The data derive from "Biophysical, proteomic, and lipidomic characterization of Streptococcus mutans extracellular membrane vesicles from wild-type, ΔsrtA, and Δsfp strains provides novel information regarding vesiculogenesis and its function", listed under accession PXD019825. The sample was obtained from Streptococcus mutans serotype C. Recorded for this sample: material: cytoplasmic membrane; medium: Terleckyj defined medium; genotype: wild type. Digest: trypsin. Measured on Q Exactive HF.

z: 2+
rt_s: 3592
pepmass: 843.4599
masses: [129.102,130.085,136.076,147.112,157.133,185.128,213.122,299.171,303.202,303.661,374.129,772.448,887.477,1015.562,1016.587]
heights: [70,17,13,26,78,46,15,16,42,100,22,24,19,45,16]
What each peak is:
| m/z | ion |
|---|---|
| 147.112 | y1 |
| 303.202 | y3 |
| 772.448 | y7 |
| 887.477 | y8 |
| 1015.562 | y9 |
| 185.128 | b2 |
| 299.171 | b3 |
| 129.102 | y1-H2O |
| 130.085 | y1-NH3 |
| 157.133 | a2 |
| 374.129 | int NSGD |
Suggested sequence: AINSGDIKDLNELGVK
Estimated probability: 90%
Modified residues: none
Calculated mass: 1684.8996 Da
Mass error: +3.4 ppm
Protein match: Peptide ABC transporter substrate-binding protein (IGS65_006550, A0AAX1K1D8)
Residues: 149-164
Neutral mass: 1684.905 Da